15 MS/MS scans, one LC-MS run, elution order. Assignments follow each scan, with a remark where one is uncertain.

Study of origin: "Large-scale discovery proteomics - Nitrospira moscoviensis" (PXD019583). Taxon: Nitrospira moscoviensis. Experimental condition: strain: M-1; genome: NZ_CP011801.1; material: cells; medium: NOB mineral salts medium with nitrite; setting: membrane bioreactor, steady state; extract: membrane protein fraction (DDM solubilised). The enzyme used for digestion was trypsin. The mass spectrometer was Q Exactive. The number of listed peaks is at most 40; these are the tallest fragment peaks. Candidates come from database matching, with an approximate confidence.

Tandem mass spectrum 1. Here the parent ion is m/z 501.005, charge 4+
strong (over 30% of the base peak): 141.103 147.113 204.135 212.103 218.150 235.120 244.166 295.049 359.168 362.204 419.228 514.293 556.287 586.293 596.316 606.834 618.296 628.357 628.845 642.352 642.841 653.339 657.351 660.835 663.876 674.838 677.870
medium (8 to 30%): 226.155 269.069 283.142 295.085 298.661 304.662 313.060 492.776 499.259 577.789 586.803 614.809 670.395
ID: RSDQM(+15.99)VRGTTSLPH(+57.02)GTGK
ID confidence: long shot
What each peak is:
147.113 y1
204.135 y2
359.168 b3
362.204 y4
556.287 y5
618.296 b11^2
653.339 y6
674.838 b12^2

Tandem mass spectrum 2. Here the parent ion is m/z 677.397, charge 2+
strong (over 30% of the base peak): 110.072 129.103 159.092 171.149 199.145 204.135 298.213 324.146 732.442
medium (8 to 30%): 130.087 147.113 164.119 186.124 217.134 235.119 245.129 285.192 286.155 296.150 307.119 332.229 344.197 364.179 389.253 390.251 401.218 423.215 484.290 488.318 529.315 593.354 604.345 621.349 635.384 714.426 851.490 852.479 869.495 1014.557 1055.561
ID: VVVWHPFVGKGK at M+1
ID confidence: near certain
Theoretical neutral mass: 1351.7765 Da
Backbone bonds with an ion: 10 of 11
Residues whose order the peaks leave open: none
What each peak is:
110.072 imm H
129.103 y1-H2O
130.087 y1-NH3
147.113 y1
159.092 imm W
171.149 a2
186.124 y2-H2O
199.145 b2
204.135 y2
217.134 internal PF-CO
235.119 internal HP
245.129 internal PF
285.192 internal VGK
286.155 internal VW
296.150 internal WH-CO
298.213 b3
324.146 internal WH
332.229 y3
344.197 internal PFV
389.253 y4
401.218 internal PFVG
423.215 internal VWH
484.290 b4
488.318 y5
529.315 internal PFVGK
593.354 a5
621.349 b5
635.384 y6
732.442 y7
852.479 y8-NH3
869.495 y8

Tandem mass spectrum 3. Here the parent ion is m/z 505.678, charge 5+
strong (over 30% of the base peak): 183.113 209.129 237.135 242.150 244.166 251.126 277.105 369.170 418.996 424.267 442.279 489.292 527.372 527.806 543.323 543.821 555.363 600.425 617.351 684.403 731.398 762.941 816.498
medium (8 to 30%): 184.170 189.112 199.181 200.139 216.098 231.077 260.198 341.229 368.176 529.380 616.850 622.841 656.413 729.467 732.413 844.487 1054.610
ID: RALTIEPASSEHQSSLSEAIRLK at M+1
ID confidence: very likely
Theoretical neutral mass: 2522.3453 Da
Backbone bonds with an ion: 9 of 22
Residues whose order the peaks leave open: R1-L3, P7-L16, I20-R21, L22-K23
What each peak is:
200.139 y3-NH3^2
260.198 y2
341.229 b3
424.267 b4-H2O
442.279 b4
527.372 a5
529.380 y4
543.323 y10-H2O^2
543.821 y10-NH3^2
555.363 b5
600.425 y5
656.413 a6
684.403 b6
729.467 y6
816.498 y7

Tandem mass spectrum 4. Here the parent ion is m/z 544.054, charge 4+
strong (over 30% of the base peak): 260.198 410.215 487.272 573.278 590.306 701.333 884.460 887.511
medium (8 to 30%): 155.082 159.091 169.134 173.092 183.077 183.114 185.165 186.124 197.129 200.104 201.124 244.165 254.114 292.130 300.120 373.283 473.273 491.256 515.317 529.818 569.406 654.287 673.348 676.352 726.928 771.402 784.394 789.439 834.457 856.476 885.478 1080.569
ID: EAARYQPTDARTLEPVILK at M+2
ID confidence: toss-up
What each peak is:
173.092 a2
183.077 b2-H2O
254.114 b3-H2O
260.198 y2
373.283 y3
410.215 b4-H2O
569.406 y5
573.278 b5-H2O
701.333 b6-H2O
726.928 y13^2

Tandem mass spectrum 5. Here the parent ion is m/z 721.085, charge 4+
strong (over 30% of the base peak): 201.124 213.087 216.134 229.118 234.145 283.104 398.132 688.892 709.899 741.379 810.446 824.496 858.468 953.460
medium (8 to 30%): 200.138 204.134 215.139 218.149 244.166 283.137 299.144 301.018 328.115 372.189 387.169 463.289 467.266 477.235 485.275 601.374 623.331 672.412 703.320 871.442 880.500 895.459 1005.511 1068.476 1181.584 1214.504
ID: EGNDLWHEM(+15.99)QESKVIDPDDYTKSK at M+1
ID confidence: very likely
Theoretical neutral mass: 2879.2920 Da
Backbone bonds with an ion: 4 of 23
Residues whose order the peaks leave open: E1-D16, P17-D18, D19-Y20, T21-K22, S23-K24
What each peak is:
216.134 y2-H2O
234.145 y2
283.104 b3-H2O
328.115 internal DPD
398.132 b4-H2O
463.289 y4
477.235 y8^2
741.379 y6
953.460 y8

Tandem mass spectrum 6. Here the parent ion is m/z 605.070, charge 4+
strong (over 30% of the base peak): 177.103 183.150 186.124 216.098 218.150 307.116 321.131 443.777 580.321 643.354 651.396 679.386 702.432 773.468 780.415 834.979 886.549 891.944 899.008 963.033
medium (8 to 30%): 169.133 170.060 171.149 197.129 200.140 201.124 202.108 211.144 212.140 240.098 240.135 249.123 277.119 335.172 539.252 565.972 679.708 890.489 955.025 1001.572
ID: TGGFEQETARPAVADLAGRLGATK at M+1
ID confidence: very likely
Theoretical neutral mass: 2415.2506 Da
Backbone bonds with an ion: 8 of 23
Residues whose order the peaks leave open: T1-G3, F4-E5, E7-R10, P11-A14, G18-K24
What each peak is:
216.098 b3
443.777 y9^2
539.252 b10^2
702.432 y7
773.468 y8
886.549 y9
890.489 y18-NH3^2
899.008 y18^2
963.033 y19^2
1001.572 y10

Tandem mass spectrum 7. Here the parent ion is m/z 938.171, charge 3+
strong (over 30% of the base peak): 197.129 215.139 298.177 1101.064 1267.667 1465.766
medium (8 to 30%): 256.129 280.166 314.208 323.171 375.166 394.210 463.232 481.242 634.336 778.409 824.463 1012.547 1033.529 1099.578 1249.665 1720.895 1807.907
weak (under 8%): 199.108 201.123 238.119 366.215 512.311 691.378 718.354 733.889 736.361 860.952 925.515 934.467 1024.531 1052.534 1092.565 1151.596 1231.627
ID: TLVPVTPGPAASPSAPTPASSTSSSLRFK at M+1
ID confidence: very likely
Theoretical neutral mass: 2810.4814 Da
Backbone bonds with an ion: 13 of 28
Residues whose order the peaks leave open: T1-L2, P4-V5, G8-A11, P13-A15, P16-T17, P18-A19, S23-K29
What each peak is:
197.129 b2-H2O
199.108 internal TP
201.123 internal VT
215.139 b2
238.119 internal TPG-H2O
256.129 internal TPG
280.166 internal PVT-H2O
298.177 internal PVT
314.208 b3
323.171 internal PGPA
394.210 internal PGPAA
481.242 internal PGPAAS
634.336 y12^2
824.463 y7
860.952 y17^2
925.515 y8
1012.547 y9
1052.534 y22^2
1092.565 y23-NH3^2
1099.578 y10
1101.064 y23^2
1151.596 y24^2
1249.665 y26^2
1267.667 y12
1465.766 y14
1720.895 y17
1807.907 y18

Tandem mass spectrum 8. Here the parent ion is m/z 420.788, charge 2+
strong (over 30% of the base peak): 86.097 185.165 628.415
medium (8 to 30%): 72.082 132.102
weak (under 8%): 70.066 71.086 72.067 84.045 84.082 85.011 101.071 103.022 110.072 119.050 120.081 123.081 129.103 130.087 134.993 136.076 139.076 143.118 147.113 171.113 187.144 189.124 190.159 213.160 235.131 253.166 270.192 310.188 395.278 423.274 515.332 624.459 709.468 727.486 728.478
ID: LVLRGLGL
ID confidence: near certain
Theoretical neutral mass: 839.5593 Da
Backbone bonds with an ion: 5 of 7
Residues whose order the peaks leave open: R4-L6
What each peak is:
72.082 imm V
86.097 imm L/I
132.102 y1
171.113 y2-H2O
185.165 a2
189.124 y2
213.160 b2
270.192 internal LR
515.332 y5
628.415 y6
709.468 b7
727.486 y7

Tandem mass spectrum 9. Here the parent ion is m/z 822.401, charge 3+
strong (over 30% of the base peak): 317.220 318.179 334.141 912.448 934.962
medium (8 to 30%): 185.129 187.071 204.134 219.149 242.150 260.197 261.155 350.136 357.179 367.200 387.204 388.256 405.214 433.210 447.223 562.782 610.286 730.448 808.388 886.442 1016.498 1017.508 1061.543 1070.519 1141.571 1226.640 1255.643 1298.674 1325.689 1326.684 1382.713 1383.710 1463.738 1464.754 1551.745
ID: ADFVYPSSVSIRGYNPTYEGNK at M+1
ID confidence: very likely
Theoretical neutral mass: 2463.1707 Da
Backbone bonds with an ion: 10 of 21
Residues whose order the peaks leave open: A1-D2, S7-N15, P16-T17, N21-K22
What each peak is:
187.071 b2
261.155 y2
318.179 y3
334.141 b3
350.136 internal YEG
405.214 a4
433.210 b4
447.223 y4
610.286 y5
808.388 y7
886.442 y16^2
934.962 y17^2
1016.498 y18^2

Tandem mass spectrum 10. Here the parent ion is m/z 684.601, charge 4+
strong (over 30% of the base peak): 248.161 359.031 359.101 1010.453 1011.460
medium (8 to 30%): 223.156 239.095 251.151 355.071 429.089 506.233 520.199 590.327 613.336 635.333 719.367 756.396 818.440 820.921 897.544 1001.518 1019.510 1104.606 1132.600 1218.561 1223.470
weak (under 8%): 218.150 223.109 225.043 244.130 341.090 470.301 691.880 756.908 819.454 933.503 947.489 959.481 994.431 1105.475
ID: LVREDAFTSIHIEEFEVEARDTK at M+1
ID confidence: near certain
Theoretical neutral mass: 2733.3610 Da
Backbone bonds with an ion: 12 of 22
Residues whose order the peaks leave open: L1-D5, A6-S9, A19-D21, T22-K23
What each peak is:
248.161 y2
590.327 y5
613.336 b5
635.333 b11^2
691.880 b12^2
719.367 y6
756.396 b13^2
818.440 y7
820.921 b14^2
947.489 y8
1001.518 b9-H2O
1019.510 b9
1104.606 a10
1132.600 b10

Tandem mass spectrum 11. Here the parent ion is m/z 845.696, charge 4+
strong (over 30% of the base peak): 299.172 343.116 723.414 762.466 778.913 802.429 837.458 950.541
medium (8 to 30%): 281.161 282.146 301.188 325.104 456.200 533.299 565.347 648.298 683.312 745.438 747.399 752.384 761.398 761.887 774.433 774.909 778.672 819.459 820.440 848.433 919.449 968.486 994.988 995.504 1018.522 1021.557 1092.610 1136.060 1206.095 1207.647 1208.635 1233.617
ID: QAVPLHREQVGWHYVNSGIDAALNGTYRVK at M+1
ID confidence: toss-up
What each peak is:
281.161 b3-H2O
282.146 b3-NH3
299.172 b3
565.347 y4
723.414 y6
820.440 y7-NH3
837.458 y7
950.541 y8
1092.610 y10
1206.095 b22-H2O^2
1207.647 y11

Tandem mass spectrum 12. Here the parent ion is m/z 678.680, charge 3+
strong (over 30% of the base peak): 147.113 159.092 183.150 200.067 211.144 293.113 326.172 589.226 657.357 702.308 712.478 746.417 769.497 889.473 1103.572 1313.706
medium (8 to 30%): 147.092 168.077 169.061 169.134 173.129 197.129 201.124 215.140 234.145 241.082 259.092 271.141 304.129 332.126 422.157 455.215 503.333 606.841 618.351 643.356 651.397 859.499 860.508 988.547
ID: QGYEELPLDELQDRLSK at M+1
ID confidence: near certain
Theoretical neutral mass: 2032.0113 Da
Backbone bonds with an ion: 8 of 16
Residues whose order the peaks leave open: Q1-L6, P7-L8, Q12-D13, R14-L15
What each peak is:
147.113 y1
168.077 b2-H2O
169.061 b2-NH3
234.145 y2
326.172 internal PLD
332.126 b3-NH3
422.157 internal YEE
455.215 internal PLDE
503.333 y4
589.226 b5-H2O
657.357 y11^2
702.308 b6-H2O
746.417 y6
859.499 y7
860.508 y7 iso1
988.547 y8
1103.572 y9
1313.706 y11

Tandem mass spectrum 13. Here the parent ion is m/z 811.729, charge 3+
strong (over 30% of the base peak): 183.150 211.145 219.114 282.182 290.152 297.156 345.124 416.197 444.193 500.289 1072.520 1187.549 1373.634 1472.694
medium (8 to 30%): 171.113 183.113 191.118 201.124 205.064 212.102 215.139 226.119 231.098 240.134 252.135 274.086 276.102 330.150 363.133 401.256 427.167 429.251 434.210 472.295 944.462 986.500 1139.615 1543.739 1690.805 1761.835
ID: AGM(+15.99)SVPIAFAVWDGANIERN(-17.03)GMK
ID confidence: long shot
Also possible: AGM(+15.99)SVPIAFAVWDGAN(-17.03)IERNGMK, long shot
These differ only in where the modification sits.
What each peak is for the first candidate:
212.102 b3-CH4SO
276.102 b3
282.182 internal PIA
290.152 internal AFA
345.124 b4-H2O
363.133 b4
429.251 internal PIAF
444.193 b5-H2O
500.289 internal PIAFA
944.462 y8
986.500 y18^2
1072.520 y10
1187.549 y11
1373.634 y12
1472.694 y13
1543.739 y14
1690.805 y15
1761.835 y16

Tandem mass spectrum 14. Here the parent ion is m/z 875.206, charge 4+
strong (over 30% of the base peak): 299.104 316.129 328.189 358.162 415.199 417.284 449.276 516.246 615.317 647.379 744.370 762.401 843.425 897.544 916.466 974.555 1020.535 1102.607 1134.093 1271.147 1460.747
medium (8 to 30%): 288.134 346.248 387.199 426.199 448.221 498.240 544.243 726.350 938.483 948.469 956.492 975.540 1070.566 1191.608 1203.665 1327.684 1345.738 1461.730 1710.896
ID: TVWEVEVLGTDGAVTEVHIDAATGAVIDTEAKAK at M+2
ID confidence: near certain
Theoretical neutral mass: 3494.7781 Da
Backbone bonds with an ion: 19 of 33
Residues whose order the peaks leave open: T1-W3, G9-T10, G12-V14, T15-V17, H18-I19, G24-A25, V26-I27, T29-E30, K32-K34
What each peak is:
288.134 internal WE-CO
316.129 internal WE
328.189 internal VEV
346.248 y3
358.162 internal EVE
387.199 b3
415.199 internal VWE
417.284 y4
498.240 b4-H2O
516.246 b4
544.243 internal WEVE
615.317 b5
647.379 y6
726.350 b6-H2O
744.370 b6
762.401 y7
843.425 b7
938.483 b8-H2O
956.492 b8
974.555 y9
1020.535 y20^2
1102.607 y11
1134.093 y23^2
1191.608 y24^2
1203.665 y12
1345.738 y14
1460.747 y15
1710.896 y17

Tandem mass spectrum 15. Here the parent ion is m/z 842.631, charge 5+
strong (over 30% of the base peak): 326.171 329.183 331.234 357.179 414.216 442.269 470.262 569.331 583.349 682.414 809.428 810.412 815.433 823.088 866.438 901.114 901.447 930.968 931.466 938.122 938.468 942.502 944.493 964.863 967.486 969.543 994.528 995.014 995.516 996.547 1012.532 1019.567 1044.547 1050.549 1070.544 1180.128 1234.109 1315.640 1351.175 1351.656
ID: AGDILLVVDSPDIAQAYSEYVKEDSELQYATRAHELAK at M+1
ID confidence: very likely
Theoretical neutral mass: 4207.0961 Da
Backbone bonds with an ion: 14 of 37
Residues whose order the peaks leave open: A1-I4, V8-I13, A14-Q15, S18-Y20, D24-Y29, A30-E35, L36-K38
What each peak is:
326.171 y6-NH3^2
329.183 a4
331.234 y3
357.179 b4
442.269 y4-H2O
470.262 b5
583.349 b6
682.414 b7
823.088 y21^3
866.438 y15^2
901.114 y23^3
901.447 y23^3 iso1
930.968 y16^2
931.466 y16^2 iso1
967.486 y25^3
995.014 y17^2
995.516 y17^2 iso1
996.547 y9
1044.547 y18^2
1234.109 y21^2
1315.640 y22^2
1351.175 y23^2